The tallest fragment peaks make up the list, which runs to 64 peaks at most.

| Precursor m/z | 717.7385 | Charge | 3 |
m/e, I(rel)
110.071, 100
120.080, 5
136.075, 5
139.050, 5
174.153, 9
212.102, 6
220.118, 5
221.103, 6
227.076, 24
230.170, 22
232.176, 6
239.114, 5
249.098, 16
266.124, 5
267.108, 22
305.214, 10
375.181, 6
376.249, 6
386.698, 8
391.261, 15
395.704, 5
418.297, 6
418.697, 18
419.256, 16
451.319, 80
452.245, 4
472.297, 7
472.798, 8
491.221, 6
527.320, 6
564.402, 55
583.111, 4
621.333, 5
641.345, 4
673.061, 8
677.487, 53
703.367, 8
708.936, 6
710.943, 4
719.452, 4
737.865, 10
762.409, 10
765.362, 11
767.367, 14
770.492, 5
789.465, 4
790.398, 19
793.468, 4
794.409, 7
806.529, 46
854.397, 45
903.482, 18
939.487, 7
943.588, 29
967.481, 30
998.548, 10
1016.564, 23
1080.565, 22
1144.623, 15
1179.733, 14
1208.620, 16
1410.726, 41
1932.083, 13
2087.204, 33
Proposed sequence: [TMTpro]-NM[Oxidation]SNSLLQHELIK[TMTpro] (secure)
Chemical formula: C81[13C]14H161N21[15N]4O28S
Calculated monoisotopic mass: 2150.2015 Da
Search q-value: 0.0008
Order not shown by the fragments: S3-N4
Explained peaks:
* 110.071 = H immonium
* 239.114 = int HE-CO
* 249.098 = int HE-H2O
* 266.124 = int QH
* 267.108 = int HE
* 305.214 = tag ion
* 391.261 = a1
* 419.256 = b1
* 451.319 = y1
* 472.297 = y5 2+
* 472.798 = y5 2+ 13C
* 527.320 = y6-H2O 2+
* 564.402 = y2
* 677.487 = y3
* 703.367 = b4-CH4SO
* 737.865 = b10 2+
* 767.367 = b4
* 790.398 = b5-CH4SO
* 793.468 = y11 2+
* 794.409 = b11 2+
* 806.529 = y4
* 854.397 = b5
* 903.482 = b6-CH4SO
* 939.487 = a6
* 943.588 = y5
* 967.481 = b6
* 1016.564 = b7-CH4SO
* 1080.565 = b7
* 1144.623 = b8-CH4SO
* 1208.620 = b8
* 1410.726 = b10-CH4SO

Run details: Cleavage enzyme: trypsin. Analysis was carried out on Orbitrap Exploris 480. Where isotope peaks gave a fragment's charge, it was converted to its singly charged m/z.